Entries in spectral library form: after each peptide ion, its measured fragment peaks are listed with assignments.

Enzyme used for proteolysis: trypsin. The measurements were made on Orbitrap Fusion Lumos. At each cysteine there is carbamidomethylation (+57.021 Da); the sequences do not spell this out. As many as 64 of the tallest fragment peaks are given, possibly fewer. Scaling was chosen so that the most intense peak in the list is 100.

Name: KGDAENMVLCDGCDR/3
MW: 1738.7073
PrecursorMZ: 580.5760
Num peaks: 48
104.053 19 M immonium
107.155 3
110.071 6
129.101 10
131.117 7
133.043 12 C(cam) immonium
133.314 4
147.112 11
159.091 21
175.118 17 y1
180.001 4
185.055 4
232.110 7
256.093 9
274.120 6 internal LC
276.065 6 internal CD
290.144 5 y2
316.165 7
333.191 46
391.626 10 y6²⁺
417.191 8
434.237 8
448.169 7 y7²⁺
501.231 9 b5
507.198 60 y4
549.288 5
562.784 6
563.298 24
598.248 11 b6-NH3
615.273 52 b6
622.226 49 y5
670.314 6
729.284 15 b7-NH3
746.314 95 b7
765.227 8 y6-NH3
774.398 13
782.254 95 y6
828.372 6
845.376 55 b8
862.956 5
878.307 6 y7-NH3
887.476 7
895.335 100 y7
958.466 13 b9
994.405 6 y8
1141.576 60
1479.795 13
1522.338 6
Probability correct: 99%

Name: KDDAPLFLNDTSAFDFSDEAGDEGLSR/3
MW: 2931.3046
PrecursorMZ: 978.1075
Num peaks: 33
120.081 72 F immonium
128.342 7
136.181 8
175.119 13 y1
178.609 9
203.899 11
211.143 16 internal PL
226.378 9
262.149 18 y2
305.747 10
340.281 11
343.161 11 internal LND
358.214 21 y3-NH3
375.812 10
376.185 23
430.191 27 b4
432.257 33 y4
489.269 28
561.297 82 y5
640.331 20 b6
662.327 14
733.340 100 y7
787.392 27 b7
804.385 72 y8
873.074 12
900.474 21 b8
915.407 13 y9-H2O
933.418 27 y9
1048.452 49 y10
1135.476 74 y11
1282.551 43 y12
1397.568 25 y13
1997.772 13
Probability correct: 99%